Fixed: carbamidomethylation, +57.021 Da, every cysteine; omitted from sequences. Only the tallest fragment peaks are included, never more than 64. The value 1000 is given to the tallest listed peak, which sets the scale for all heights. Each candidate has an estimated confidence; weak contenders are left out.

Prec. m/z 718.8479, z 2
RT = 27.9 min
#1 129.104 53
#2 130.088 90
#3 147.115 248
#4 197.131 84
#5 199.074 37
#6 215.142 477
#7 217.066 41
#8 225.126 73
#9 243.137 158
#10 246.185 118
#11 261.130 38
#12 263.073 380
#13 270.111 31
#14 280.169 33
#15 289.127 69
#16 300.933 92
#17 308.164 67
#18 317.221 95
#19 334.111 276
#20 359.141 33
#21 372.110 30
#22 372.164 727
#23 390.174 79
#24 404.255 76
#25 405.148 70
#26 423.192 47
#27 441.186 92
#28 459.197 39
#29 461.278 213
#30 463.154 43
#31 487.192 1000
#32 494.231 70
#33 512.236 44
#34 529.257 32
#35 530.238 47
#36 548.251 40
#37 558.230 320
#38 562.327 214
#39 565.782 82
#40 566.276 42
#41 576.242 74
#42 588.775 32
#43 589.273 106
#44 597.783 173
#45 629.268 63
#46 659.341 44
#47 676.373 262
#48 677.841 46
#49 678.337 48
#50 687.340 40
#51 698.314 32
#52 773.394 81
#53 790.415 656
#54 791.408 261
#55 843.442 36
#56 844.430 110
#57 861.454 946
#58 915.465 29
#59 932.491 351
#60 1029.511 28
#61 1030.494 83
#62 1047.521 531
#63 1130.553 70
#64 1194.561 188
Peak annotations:
147.115,y1 +K
246.185,y2 +V
317.221,y3 +A
404.255,y4 +S
461.278,y5 +G
562.327,y6 +T
676.373,y7 +N
790.415,y8 +N
861.454,y9 +A
932.491,y10 +A
1047.521,y11 +D
1194.561,y12 +M(+15.99)
597.783,y12²⁺
243.137,b2 +EI
390.174,b3 +M(+15.99)
576.242,b5 +DA
129.104,y1-H2O
130.088,y1-NH3
659.341,y7-NH3
773.394,y8-NH3
843.442,y9-H2O
844.430,y9-NH3
915.465,y10-NH3
1029.511,y11-H2O
1030.494,y11-NH3
1130.553,y12-CH4SO
565.782,y12-CH4SO²⁺
588.775,y12-H2O²⁺
589.273,y12-NH3²⁺
225.126,b2-H2O
372.164,b3-H2O
487.192,b4-H2O
558.230,b5-H2O
629.268,b6-H2O
215.142,a2
261.130,int IM(+15.99)
263.073,int M(+15.99)D
334.111,int M(+15.99)DA
405.148,int M(+15.99)DAA
Candidates, best first: {"EIM(+15.99)DAANNTGSAVK": "99%"}
Modified residues: oxidation on M3
Bonds covered: 12 of 13
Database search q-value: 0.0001
Protein's organism: Carnobacterium maltaromaticum
Residues the ladder does not order: E1-I2

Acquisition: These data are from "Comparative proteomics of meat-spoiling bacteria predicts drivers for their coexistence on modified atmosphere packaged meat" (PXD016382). Experimental condition: material: bacterial cells; medium: meat simulation medium; time: exponential growth phase. The proteins underwent trypsin digestion. The mass spectrometer used was Q Exactive HF-X, with HCD as the fragmentation method.